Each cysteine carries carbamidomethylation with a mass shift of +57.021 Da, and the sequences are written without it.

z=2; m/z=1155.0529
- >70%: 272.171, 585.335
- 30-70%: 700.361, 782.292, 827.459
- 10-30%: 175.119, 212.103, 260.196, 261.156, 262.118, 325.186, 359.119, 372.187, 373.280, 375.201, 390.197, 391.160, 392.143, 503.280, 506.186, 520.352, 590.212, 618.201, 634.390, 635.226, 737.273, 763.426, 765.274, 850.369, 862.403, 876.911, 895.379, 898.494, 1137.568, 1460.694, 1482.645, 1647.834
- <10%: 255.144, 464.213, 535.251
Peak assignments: 261.16 y2 +NK, 390.20 y3 +E, 503.28 y4 +L, 827.46 y7 +PNI, 898.49 y8 +A, 1460.69 y14, 464.21 b4, 535.25 b5 +A, 1482.65 b15, 372.19 y3-H2O, 262.12 internal-GGF, 325.19 internal-PNI, 359.12 internal-GDEG, 391.16 internal-EGGF
Candidates, best first: {"YGKDATNVGDEGGFAPNILENK": "90%"}
PTMs: none | Molecular formula: C100H153N27O36 | Calculated mass: 2308.0972 Da | Precursor mass error: -2.6 ppm | Explained intensity: 29% | Backbone bonds with an ion: 8 of 21 | Precursor neutral mass: 2308.091 Da | Stretches of unproven order: Y1-D4, T6-V8, G9-F14, P16-I18, N21-K22

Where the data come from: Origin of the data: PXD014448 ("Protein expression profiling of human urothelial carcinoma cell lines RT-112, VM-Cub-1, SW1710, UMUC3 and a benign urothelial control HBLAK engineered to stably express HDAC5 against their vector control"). Material from Homo sapiens was analysed. The study examines how stable lentiviral overexpression of HDAC5 changes the proteome of four urothelial carcinoma cell lines (RT112, VM-Cub-1, SW1710, UM-UC-3), each compared with its vector-only control. A benign immortalized urothelial cell line (HBLAK) with vector only was included as a non-cancerous reference. The sample: strain: UM-UC-3; material: cultured cells; genotype: empty vector control; health: urothelial carcinoma; medium: DMEM GlutaMAX with 10% fetal calf serum. The proteins were cleaved with trypsin. Instrument = Q Exactive; fragmentation = HCD.